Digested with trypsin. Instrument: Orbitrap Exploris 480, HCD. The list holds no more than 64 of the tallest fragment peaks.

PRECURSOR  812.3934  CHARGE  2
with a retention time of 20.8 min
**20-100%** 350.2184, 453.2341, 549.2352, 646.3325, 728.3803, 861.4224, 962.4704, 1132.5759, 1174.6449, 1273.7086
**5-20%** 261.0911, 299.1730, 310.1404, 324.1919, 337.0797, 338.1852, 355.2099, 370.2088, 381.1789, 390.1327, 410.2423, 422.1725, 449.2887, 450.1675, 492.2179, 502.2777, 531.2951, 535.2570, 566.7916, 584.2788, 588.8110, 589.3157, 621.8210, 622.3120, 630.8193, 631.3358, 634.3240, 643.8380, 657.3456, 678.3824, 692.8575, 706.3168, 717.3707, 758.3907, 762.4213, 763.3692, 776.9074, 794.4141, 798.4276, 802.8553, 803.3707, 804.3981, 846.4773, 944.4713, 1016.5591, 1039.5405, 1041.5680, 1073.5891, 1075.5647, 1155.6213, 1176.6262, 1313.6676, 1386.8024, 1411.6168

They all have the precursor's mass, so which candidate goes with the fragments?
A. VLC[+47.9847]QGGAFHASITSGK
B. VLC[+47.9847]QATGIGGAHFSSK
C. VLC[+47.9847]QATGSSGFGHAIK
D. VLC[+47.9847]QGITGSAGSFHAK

It is D, VLC[+47.9847]QGITGSAGSFHAK. b and y ions with a match: 8 for A, 6 for B, 6 for C and 17 for D.

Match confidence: probable
Marked peaks: 299.1730 internal-QGI, 337.0797 internal-C[+47.9847]QG, 338.1852 y(3)-NH3, 355.2099 y(3), 450.1675 internal-LC[+47.9847]QG, 492.2179 b(4), 502.2777 y(4), 549.2352 b(5), 566.7916 y(12) 2+, 589.3157 y(5), 621.8210 y(13)-H2O 2+, 622.3120 y(13)-NH3 2+, 630.8193 y(13) 2+, 646.3325 y(6), 706.3168 y(14) 2+, 717.3707 y(7), 763.3692 b(7), 803.3707 b(8)-NH3, 804.3981 y(8), 861.4224 y(9), 944.4713 y(10)-H2O, 962.4704 y(10), 1075.5647 y(11), 1132.5759 y(12), 1411.6168 y(14)